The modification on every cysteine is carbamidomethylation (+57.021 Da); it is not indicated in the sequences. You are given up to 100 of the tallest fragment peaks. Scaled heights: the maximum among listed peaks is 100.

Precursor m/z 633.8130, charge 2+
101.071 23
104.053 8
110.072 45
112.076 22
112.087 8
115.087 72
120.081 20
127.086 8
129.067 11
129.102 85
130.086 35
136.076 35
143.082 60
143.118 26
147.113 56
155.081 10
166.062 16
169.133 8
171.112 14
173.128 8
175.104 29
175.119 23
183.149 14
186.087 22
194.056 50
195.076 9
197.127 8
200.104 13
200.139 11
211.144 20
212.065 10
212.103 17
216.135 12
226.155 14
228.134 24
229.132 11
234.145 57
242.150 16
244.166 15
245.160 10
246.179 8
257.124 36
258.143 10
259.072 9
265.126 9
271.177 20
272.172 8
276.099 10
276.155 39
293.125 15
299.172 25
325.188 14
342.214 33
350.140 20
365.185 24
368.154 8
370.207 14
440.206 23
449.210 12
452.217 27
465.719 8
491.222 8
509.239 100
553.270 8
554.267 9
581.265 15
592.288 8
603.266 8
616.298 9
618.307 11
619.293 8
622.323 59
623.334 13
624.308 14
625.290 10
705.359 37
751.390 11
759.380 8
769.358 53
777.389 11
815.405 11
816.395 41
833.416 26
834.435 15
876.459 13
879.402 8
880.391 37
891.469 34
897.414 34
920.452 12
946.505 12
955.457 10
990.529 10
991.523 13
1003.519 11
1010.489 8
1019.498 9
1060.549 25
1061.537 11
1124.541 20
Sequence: AAGGLQM[Oxidation]IGSMSK 0.99
PTMs: oxidation on M7; Error: +0.5 ppm; Intensity explained: 55%; Backbone bonds with an ion: 11 of 12; Protein: Alanine--glyoxylate aminotransferase (AGXT, P21549); Order taken from the database: none
Peak identities: 101.071 -> imm(Q); 104.053 -> imm(M); 115.087 -> a2; 129.102 -> y1-H2O; 130.086 -> y1-NH3; 143.082 -> b2; 147.113 -> y1; 186.087 -> int AGG; 200.104 -> b3; 216.135 -> y2-H2O; 228.134 -> int GGL; 229.132 -> a4; 234.145 -> y2; 257.124 -> b4; 258.143 -> int IGS; 276.099 -> int GSM; 299.172 -> int GLQ; 342.214 -> a5; 365.185 -> y3; 370.207 -> b5; 440.206 -> y8-H2O(2+); 449.210 -> y8(2+); 452.217 -> y4; 491.222 -> y5-H2O; 509.239 -> y5; 554.267 -> y11-NH3(2+); 622.323 -> y6; 705.359 -> y7-CH4SO; 769.358 -> y7; 815.405 -> b9; 833.416 -> y8-CH4SO; 879.402 -> y8-H2O; 880.391 -> y8-NH3; 897.414 -> y8; 946.505 -> y9-CH4SO; 1003.519 -> y10-CH4SO; 1010.489 -> y9; 1060.549 -> y11-CH4SO; 1124.541 -> y11

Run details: Origin (species): Homo sapiens. Experimental condition: material: liver tissue; method: LC-MS/MS, Q Exactive HF. Fragmentation technique: HCD.